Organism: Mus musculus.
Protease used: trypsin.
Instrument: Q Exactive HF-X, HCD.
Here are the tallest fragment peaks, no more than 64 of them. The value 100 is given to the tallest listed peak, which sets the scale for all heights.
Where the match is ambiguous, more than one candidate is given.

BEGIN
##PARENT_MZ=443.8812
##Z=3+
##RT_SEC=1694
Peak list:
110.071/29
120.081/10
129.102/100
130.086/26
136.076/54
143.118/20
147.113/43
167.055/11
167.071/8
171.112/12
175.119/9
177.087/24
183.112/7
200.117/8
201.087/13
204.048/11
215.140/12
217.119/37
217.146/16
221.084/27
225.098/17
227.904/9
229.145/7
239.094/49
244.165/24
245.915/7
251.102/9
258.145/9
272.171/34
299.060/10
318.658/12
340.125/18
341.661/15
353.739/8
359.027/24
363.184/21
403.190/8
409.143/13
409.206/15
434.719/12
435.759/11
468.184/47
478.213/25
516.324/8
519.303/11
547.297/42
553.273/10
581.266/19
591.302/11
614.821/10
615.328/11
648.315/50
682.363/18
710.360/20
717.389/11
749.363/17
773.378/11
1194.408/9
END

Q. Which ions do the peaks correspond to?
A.
ion	m/z
y1+	147.113
y3+	363.184
y4+	478.213
y5+	591.302
y6+	648.315
y7+	749.363
y10++	553.273
b2+	225.098
b3+	340.125
b4+	468.184
b5+	581.266
b6++	341.661
y1-H2O+	129.102
y1-NH3+	130.086
y2-H2O+	258.145
H immonium	110.071

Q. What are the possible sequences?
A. SHDQLTGLDSEK (firm, 99%)

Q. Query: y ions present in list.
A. y1, y3, y4, y5, y6, y7 and y10.